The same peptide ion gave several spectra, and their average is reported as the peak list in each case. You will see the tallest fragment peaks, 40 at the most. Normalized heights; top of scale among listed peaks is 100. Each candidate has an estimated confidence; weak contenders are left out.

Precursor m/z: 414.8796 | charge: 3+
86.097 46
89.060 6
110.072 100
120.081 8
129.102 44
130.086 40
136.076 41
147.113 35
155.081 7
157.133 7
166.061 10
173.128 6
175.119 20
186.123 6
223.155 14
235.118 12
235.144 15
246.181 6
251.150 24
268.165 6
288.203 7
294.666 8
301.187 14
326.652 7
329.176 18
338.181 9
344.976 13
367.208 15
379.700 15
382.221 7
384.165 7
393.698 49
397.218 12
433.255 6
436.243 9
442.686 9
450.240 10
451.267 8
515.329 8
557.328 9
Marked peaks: 86.097 [Imm-L/I], 110.072 [Imm-H], 129.102 [y1-H2O], 130.086 [y1-NH3], 147.113 [y1], 223.155 [a2], 246.181 [y2], 251.150 [b2], 294.666 [b5²⁺], 329.176 [b6-H3PO4²⁺], 338.181 [b3], 382.221 [precursor-H3PO4³⁺], 393.698 [b7-H3PO4²⁺], 433.255 [b4-H2O], 442.686 [b7²⁺], 450.240 [b8-H3PO4²⁺], 451.267 [b4], 557.328 [y5-H3PO4]
Match: HLSLHS[Phospho]ELVK
ID confidence: 0.98
Not ruled out: nothing close
PTMs: phosphorylation on S6 | Chemical formula: C52H88N15O18P | Calculated monoisotopic mass: 1241.6169 Da | Share of listed intensity explained: 64% | Cleavages seen: 7 of 9 | Protein: Putative Lon protease homolog (ycbZ, P75867) | Protein positions: 509-518 | Protein's organism: Escherichia coli | Residues the ladder does not order: H1-L2, S6-E7

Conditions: Taxonomy: Escherichia coli. Frag. method: HCD.